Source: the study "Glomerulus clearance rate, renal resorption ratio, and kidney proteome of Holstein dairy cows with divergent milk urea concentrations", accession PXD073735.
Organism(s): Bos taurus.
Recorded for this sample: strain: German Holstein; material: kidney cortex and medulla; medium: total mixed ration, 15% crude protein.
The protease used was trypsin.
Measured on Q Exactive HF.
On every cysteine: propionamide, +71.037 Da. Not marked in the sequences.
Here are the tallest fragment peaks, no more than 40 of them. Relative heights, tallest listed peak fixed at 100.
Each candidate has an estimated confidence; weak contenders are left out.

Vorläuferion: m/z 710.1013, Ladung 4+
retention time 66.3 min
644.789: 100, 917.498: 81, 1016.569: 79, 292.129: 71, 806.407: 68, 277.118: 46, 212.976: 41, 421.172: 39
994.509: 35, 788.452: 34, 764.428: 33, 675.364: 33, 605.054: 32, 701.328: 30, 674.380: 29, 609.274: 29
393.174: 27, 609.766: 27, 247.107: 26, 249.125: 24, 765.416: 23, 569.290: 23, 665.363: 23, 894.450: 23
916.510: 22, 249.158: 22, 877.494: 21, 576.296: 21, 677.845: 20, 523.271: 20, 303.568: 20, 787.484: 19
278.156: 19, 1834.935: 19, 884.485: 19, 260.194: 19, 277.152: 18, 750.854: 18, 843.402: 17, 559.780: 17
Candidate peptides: {"SGFEPASLKEEM(ox)GEEAIVELVEN(deam)GKK": "80%"}
Precursor neutral mass: 2836.376 Da
Fragment assignments: y5+ = 576.296, y6+ = 675.364, y7+ = 788.452, y8+ = 917.498, y9+ = 1016.569, y12++ = 665.363, y22+++ = 806.407, b3+ = 292.129, b4+ = 421.172, a4+ = 393.174